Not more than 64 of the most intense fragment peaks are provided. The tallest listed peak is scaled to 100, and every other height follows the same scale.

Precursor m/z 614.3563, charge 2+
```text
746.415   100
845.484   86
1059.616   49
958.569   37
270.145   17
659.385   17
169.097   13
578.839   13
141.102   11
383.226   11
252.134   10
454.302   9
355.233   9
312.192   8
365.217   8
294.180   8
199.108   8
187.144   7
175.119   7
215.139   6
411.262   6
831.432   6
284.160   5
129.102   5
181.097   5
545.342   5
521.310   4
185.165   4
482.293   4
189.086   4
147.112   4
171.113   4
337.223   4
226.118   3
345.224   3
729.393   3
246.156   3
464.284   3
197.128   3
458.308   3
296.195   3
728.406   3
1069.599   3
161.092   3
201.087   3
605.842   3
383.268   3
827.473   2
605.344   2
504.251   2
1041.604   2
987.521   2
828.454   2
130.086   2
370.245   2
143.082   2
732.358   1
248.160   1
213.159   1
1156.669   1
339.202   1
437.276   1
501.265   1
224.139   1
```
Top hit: APTLVSNSLVAR (99%)
Molecular formula: C53H94N16O17
Monoisotopic mass: 1226.6983 Da
Explained intensity: 89%
Cleavages seen: 11 of 11
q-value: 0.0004
Residues the ladder does not order: none
Annotation: 175.12 [y1], 246.16 [y2], 345.22 [y3], 458.31 [y4], 545.34 [y5], 659.39 [y6], 746.42 [y7], 845.48 [y8], 958.57 [y9], 1059.62 [y10], 1156.67 [y11], 578.84 [y11++], 169.10 [b2], 270.15 [b3], 383.23 [b4], 482.29 [b5], 728.41 [y7-H2O], 729.39 [y7-NH3], 827.47 [y8-H2O], 828.45 [y8-NH3], 1041.60 [y10-H2O], 521.31 [y10-H2O++], 252.13 [b3-H2O], 365.22 [b4-H2O], 464.28 [b5-H2O], 141.10 [a2], 355.23 [a4], 454.30 [a5], 605.34 [precursor-H2O++], 605.84 [precursor-NH3++], 171.11 [VA internal], 181.10 [PT-H2O internal], 185.17 [LV-CO internal], 187.14 [TL-CO internal], 197.13 [TL-H2O internal], 199.11 [PT internal], 213.16 [LV internal], 215.14 [TL internal], 294.18 [PTL-H2O internal], 312.19 [PTL internal], 411.26 [PTLV internal]

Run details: Proteolysis was carried out with trypsin. For these measurements the instrument was Q Exactive and fragmentation was done by HCD.